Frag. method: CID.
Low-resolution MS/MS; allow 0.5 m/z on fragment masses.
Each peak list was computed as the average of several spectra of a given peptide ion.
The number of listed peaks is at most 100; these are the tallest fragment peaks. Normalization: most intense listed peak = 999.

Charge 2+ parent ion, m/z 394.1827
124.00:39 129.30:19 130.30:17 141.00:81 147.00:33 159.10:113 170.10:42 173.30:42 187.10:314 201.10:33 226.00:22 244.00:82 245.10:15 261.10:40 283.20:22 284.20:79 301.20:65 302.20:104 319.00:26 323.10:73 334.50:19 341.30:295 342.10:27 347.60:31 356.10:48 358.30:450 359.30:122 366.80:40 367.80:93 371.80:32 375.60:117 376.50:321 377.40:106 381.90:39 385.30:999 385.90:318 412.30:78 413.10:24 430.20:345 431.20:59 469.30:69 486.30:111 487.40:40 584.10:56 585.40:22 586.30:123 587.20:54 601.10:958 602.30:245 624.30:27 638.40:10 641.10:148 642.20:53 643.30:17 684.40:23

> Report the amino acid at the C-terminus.
K = lysine.

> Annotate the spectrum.
| m/z | ion |
|---|---|
| 147.00 | y1 |
| 261.10 | y2 |
| 358.30 | y3 |
| 486.30 | y4 |
| 601.10 | y5 |
| 187.10 | b2 |
| 302.20 | b3 |
| 430.20 | b4 |
| 641.10 | b6 |
| 341.30 | y3-17 |
| 469.30 | y4-17 |
| 284.20 | b3-18 |
| 412.30 | b4-18 |
| 624.30 | b6-17 |
| 159.10 | a2 |
| 244.00 | y4^2 or y2-17 |
| 385.30 | p-18^2 |
| 359.30 | y3 13C |
| 431.20 | b4 13C |
| 487.40 | y4 13C |
| 642.20 | b6 13C |

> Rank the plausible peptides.
#1 GEDQPNK	98%

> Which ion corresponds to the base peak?
The ion observed at m/z 385.30 is p-18^2. It represents the whole peptide after loss of water.

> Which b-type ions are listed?
b2, b3, b4 and b6.